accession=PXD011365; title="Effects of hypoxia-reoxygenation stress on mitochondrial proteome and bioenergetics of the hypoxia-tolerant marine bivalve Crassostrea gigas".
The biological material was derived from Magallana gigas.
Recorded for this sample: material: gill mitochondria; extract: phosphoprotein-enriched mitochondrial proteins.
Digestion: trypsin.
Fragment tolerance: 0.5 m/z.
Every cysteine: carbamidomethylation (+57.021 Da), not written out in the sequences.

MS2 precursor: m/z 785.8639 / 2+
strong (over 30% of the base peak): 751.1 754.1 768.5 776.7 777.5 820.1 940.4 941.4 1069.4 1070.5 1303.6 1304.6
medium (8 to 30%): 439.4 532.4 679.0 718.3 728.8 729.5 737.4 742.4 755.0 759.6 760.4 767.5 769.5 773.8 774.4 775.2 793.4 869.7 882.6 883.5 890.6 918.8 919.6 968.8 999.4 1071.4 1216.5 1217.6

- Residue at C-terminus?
  The residue is arginine (R).

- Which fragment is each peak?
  {"532.4": "y4", "793.4": "y6 +NM(+15.99)", "940.4": "y7 +F", "1069.4": "y8 +E", "1216.5": "y9 +F", "1303.6": "y10 +S", "760.4": "b7-H2O", "776.7": "precursor-H2O++", "941.4": "y7 iso1", "1070.5": "y8 iso1", "1217.6": "y9 iso1", "1304.6": "y10 iso1"}

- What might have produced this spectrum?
  GPISFEFNM(+15.99)DEIR, almost certain, 99%